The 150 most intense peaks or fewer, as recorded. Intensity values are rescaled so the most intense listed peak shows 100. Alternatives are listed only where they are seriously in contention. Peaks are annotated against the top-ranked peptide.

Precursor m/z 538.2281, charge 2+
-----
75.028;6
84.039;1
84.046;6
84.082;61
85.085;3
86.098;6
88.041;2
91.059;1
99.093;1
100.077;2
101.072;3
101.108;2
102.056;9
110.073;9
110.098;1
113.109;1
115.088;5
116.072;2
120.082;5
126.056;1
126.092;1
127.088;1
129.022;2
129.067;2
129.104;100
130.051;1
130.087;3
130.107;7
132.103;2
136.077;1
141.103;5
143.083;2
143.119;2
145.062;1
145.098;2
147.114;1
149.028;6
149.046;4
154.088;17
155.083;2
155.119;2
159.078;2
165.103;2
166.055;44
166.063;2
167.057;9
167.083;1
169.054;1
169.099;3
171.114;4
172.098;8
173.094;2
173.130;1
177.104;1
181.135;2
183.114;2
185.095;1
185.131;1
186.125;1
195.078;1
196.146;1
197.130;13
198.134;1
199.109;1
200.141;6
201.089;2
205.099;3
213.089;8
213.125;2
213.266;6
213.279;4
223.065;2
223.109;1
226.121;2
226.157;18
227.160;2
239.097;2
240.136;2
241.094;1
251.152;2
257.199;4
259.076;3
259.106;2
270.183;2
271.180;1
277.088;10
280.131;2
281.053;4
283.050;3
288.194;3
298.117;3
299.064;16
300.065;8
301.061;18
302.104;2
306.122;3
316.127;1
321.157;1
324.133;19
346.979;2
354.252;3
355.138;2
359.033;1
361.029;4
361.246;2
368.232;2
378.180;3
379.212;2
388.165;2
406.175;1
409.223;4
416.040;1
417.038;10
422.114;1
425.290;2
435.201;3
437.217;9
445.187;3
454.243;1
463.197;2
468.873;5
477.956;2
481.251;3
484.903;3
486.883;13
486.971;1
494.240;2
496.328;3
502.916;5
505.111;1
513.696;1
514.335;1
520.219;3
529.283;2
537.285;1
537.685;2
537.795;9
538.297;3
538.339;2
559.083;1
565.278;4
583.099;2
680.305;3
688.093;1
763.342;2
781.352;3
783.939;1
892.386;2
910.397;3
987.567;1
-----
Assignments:
| m/z | ion |
|---|---|
| 84.046 | imm(E-H2O) |
| 86.098 | imm(L/I) |
| 88.041 | imm(D) |
| 101.072 | imm(Q) |
| 102.056 | imm(E) |
| 110.073 | imm(H) |
| 159.078 | a2+ |
| 166.055 | y1+ |
| 167.057 | y1+ 13C |
| 277.088 | y2-H2O+ |
| 306.122 | b3-H2O+ |
| 324.133 | b3+ |
| 409.223 | a4+ |
| 437.217 | b4+ |
| 537.285 | a5+ |
| 565.278 | b5+ |
| 680.305 | b6+ |
| 763.342 | b7-H2O+ |
| 781.352 | b7+ |
| 892.386 | b8-H2O+ |
| 910.397 | b8+ |
Proposed sequence: GEHIQDTEM[+15.9949], probability 99%
PTMs: oxidation on M9
Monoisotopic mass: 1074.4288 Da
Cleavages seen: 6 of 8
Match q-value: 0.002
Taxon: Homo sapiens

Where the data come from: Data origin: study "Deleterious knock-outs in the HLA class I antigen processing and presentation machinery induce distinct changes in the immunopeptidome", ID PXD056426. In terms of species, the sample is from Homo sapiens. Enzyme field: none; sample not digested. For these measurements the instrument was Q Exactive HF and fragmentation was done by HCD.